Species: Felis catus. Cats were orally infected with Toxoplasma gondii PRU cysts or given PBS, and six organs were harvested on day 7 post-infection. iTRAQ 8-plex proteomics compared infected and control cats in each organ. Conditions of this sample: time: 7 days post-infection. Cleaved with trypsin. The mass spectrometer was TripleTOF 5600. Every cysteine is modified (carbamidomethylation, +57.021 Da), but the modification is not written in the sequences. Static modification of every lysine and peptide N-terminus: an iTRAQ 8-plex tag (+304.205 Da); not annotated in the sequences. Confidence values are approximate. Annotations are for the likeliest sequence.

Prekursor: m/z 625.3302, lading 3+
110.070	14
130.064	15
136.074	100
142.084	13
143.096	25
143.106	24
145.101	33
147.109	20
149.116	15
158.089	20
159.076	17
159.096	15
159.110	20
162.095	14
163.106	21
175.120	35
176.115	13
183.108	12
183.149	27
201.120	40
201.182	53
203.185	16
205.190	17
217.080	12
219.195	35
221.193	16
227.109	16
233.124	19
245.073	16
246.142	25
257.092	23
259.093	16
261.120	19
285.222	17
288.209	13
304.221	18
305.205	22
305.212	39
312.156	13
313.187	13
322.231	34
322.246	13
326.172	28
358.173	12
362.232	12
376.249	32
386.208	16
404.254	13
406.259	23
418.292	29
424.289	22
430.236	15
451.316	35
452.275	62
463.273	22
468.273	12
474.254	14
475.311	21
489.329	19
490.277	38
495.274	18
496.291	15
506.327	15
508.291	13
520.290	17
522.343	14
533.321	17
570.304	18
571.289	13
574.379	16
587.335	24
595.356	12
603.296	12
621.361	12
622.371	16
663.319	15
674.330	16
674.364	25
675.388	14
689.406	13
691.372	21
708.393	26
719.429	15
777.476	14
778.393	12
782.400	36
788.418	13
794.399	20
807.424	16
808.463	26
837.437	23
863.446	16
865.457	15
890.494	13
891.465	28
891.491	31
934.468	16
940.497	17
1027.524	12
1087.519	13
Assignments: 175.120 -> y1; 490.277 -> y4; 587.335 -> y5; 674.364 -> y6; 837.437 -> y7; 934.468 -> y8; 663.319 -> y11++; 452.275 -> b1; 940.497 -> b5; 570.304 -> y5-NH3; 424.289 -> a1; 136.074 -> Imm-Y; 305.212 -> cleaved tag
Rank 1: FPIDYPYSPPAFR
Estimated probability: 0.99
Elemental formula: C85[13C]7H128N19[15N]O22
Error: -1.6 ppm
Matched intensity: 21%
Cleavages seen: 8 of 12
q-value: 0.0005
Species: Felis catus